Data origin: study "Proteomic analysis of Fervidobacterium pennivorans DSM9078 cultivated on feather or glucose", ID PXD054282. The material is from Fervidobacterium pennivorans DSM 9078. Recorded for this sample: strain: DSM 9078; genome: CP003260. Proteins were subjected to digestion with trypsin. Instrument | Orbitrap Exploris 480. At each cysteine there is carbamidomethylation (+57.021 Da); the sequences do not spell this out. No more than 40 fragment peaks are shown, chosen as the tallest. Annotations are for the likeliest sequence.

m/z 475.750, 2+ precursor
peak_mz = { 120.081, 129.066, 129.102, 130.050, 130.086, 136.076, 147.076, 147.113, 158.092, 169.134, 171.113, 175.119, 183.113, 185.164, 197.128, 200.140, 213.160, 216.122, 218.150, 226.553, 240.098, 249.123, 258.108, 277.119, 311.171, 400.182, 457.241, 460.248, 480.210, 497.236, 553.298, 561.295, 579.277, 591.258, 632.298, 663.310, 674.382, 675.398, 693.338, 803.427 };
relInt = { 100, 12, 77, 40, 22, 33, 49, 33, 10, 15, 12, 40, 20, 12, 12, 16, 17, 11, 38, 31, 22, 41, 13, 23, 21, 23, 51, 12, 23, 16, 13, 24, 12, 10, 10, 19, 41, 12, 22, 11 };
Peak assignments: {"120.081": "immonium F", "158.092": "y1-17", "175.119": "y1", "249.123": "a2", "277.119": "b2", "460.248": "y4", "561.295": "y5", "674.382": "y6", "803.427": "y7"}
Best candidate: FELTEVGR
Probability correct: 0.99
Modifications: none | Formula: C42H67N11O14 | Theoretical neutral mass: 949.4869 Da | Explained intensity: 30% | Bonds covered: 5 of 7 | Protein: DNA-directed RNA polymerase subunit beta (rpoB, H9UF09) | Position in protein: 336-343 | Neutral mass: 949.485 Da